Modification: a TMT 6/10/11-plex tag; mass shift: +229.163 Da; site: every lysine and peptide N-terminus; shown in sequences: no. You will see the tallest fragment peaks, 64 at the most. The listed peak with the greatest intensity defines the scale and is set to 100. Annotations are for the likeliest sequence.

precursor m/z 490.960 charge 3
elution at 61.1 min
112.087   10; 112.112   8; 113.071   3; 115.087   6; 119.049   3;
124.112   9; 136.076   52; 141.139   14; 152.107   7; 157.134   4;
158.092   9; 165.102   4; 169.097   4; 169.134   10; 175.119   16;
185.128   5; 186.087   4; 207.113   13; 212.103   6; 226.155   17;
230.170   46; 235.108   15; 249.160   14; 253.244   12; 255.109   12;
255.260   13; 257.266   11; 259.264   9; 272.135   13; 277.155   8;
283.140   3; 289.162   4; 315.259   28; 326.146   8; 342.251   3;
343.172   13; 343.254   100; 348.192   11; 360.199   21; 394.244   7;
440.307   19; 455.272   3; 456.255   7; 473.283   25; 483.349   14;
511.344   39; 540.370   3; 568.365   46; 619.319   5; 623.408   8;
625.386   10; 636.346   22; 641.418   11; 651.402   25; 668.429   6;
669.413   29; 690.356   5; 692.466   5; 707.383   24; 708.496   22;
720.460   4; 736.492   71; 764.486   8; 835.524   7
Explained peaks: 175.12: y1 +R | 289.16: y2 +N | 360.20: y3 +A | 473.28: y4 +L | 636.35: y5 +Y | 707.38: y6 +A | 343.25: b1 +L | 440.31: b2 +P | 511.34: b3 +A | 568.37: b4 +G | 651.40: b5 +T[Dehydrated] | 764.49: b6 +I | 835.52: b7 +A | 158.09: y1-NH3 | 272.14: y2-NH3 | 343.17: y3-NH3 | 455.27: y4-H2O | 456.26: y4-NH3 | 619.32: y5-NH3 | 690.36: y6-NH3 | 315.26: a1 | 483.35: a3 | 540.37: a4 | 623.41: a5 | 736.49: a6 | 157.13: IA-CO internal | 169.10: PA internal | 185.13: IA internal | 186.09: AN internal | 207.11: AY-CO internal | 212.10: AGT[Dehydrated] internal | 235.11: AY internal | 249.16: YL-CO internal | 277.16: YL internal | 348.19: IAY internal | 112.09: imm(R-NH3) | 136.08: imm(Y) | 230.17: tag ion
Top hit: LPAGT[Dehydrated]IAYLANR
Estimated probability: 55%
Alternative assignments: another sequence or form, probability 45%
Precursor neutral mass: 1469.858 Da

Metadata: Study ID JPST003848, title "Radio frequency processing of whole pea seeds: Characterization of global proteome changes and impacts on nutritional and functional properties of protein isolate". The sample is from Lathyrus oleraceus subsp. oleraceus. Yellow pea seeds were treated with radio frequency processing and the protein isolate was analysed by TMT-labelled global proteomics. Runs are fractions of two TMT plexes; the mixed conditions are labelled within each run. Recorded for this sample: material: seed protein isolate. Digested with trypsin. The data come from Q Exactive.